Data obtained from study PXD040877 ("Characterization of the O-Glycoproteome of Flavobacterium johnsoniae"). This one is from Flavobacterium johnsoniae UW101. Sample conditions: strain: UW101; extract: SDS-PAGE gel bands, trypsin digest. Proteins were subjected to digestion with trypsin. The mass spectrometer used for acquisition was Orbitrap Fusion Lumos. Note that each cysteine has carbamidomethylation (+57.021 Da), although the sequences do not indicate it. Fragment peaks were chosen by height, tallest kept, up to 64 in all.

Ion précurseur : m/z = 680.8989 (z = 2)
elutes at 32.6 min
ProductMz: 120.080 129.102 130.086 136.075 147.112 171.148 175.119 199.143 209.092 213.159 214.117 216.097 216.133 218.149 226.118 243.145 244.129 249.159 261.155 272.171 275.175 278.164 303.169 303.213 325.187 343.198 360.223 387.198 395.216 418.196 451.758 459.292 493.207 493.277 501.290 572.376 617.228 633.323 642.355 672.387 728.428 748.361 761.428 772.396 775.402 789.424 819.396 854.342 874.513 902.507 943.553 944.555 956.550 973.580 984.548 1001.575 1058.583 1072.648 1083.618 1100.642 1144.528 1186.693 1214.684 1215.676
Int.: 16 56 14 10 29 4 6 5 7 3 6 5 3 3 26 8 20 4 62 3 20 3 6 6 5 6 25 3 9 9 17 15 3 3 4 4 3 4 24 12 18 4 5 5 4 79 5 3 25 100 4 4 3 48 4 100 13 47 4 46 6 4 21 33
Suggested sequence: RVLSGEFIVVNK
Probability correct: 0.99
Modifications: none
Molecular formula: C62H105N17O17
Error: -3.1 ppm
Intensity explained: 78%
Bond coverage: 6 of 11
Protein: Ribonucleoside-diphosphate reductase (Fjoh_0521, A5FMM0)
Location: 629-640
Species: Flavobacterium johnsoniae
Residues the ladder does not order: R1-E6
Explained peaks: immonium F 120.080, y(1)-H2O+ 129.102, y(1)-NH3+ 130.086, y(1)+ 147.112, VV-CO internal 171.148, VV internal 199.143, VL internal 213.159, VN internal 214.117, y(2)-H2O+ 243.145, y(2)-NH3+ 244.129, y(2)+ 261.155, y(3)-NH3+ 343.198, y(3)+ 360.223, b(7)++ 395.216, b(8)++ 451.758, y(4)+ 459.292, b(9)++ 501.290, y(5)+ 572.376, b(6)+ 642.355, p-NH3++ 672.387, a(7)+ 761.428, b(7)-NH3+ 772.396, b(7)+ 789.424, a(8)+ 874.513, b(8)+ 902.507, a(9)+ 973.580, b(9)-NH3+ 984.548, b(9)+ 1001.575, a(10)+ 1072.648, b(10)-NH3+ 1083.618, b(10)+ 1100.642, a(11)+ 1186.693, b(11)+ 1214.684